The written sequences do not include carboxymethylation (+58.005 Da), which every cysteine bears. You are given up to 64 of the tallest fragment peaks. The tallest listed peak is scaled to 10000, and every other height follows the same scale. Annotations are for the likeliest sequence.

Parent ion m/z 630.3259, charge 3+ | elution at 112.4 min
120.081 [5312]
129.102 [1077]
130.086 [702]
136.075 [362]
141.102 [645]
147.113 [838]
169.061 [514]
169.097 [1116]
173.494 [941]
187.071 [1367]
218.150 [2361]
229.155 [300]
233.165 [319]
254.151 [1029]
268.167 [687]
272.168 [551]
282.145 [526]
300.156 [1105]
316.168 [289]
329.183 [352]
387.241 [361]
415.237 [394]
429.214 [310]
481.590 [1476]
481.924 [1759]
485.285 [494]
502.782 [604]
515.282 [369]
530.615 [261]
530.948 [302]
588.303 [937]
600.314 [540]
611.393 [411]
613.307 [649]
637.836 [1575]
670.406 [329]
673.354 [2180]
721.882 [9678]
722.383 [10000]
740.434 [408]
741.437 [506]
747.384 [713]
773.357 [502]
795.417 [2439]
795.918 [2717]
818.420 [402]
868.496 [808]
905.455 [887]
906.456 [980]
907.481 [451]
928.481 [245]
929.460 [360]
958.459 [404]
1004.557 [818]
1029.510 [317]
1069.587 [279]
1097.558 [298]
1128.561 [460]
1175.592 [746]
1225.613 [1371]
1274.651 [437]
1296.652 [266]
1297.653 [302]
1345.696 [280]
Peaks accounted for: 147.113 [y1+ +K] | 218.150 [y2+ +A] | 515.282 [y5+ +PAE] | 773.357 [y7+ +PC] | 929.460 [y8+ +R] | 1175.592 [y10+ +FV] | 588.303 [y10++] | 1274.651 [y11+ +V] | 637.836 [y11++] | 1345.696 [y12+ +A] | 673.354 [y12++] | 721.882 [y13++ +P] | 795.417 [y14++ +F] | 530.615 [y14+++] | 187.071 [b2+ +EG] | 300.156 [b3+ +I] | 129.102 [y1-H2O+] | 130.086 [y1-NH3+] | 329.183 [y3-H2O+] | 169.061 [b2-H2O+] | 282.145 [b3-H2O+] | 429.214 [b4-H2O+] | 141.102 [internal PA-CO] | 169.097 [internal PA] | 268.167 [internal PAV] | 316.168 [internal FPA] | 415.237 [internal GIFP] | 670.406 [internal PAVFVR] | 120.081 [imm. F] | 530.948 [y14+++ isotope] | 722.383 [y13++ isotope] | 795.918 [y14++ isotope]
Best match: EGIFPAVFVRPCPAEAK
Assignment confidence: near certain, 99%
PTMs: only the fixed ones | Chemical formula: C87H133N21O24S | Intensity explained: 72% | Cleavages seen: 11 of 16 | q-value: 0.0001 | Source protein: SH3 domain-containing protein 19 (SH3D19, Q5HYK7) | Position in protein: 707-723 | Measured neutral mass: 1887.956 Da | Stretches of unproven order: E1-G2, F8-V9, P11-C12, P13-E15
Probable co-eluting peptide: VRELLEQISAFDNVPR (3+, m/z 629.34): 485.285 [y4+] | 600.314 [y5+] | 611.393 [b5+] | 740.434 [b6+] | 747.384 [y6+] | 818.420 [y7+] | 868.496 [b7+] | 905.455 [y8+]

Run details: The sample under study is from Homo sapiens. Sample details: material: immortalized podocytes, streptavidin pulldown; treatment: BioID bait Cdc42; genotype: wild type. Proteins were proteolysed with trypsin. The instrument in this experiment was Orbitrap Fusion.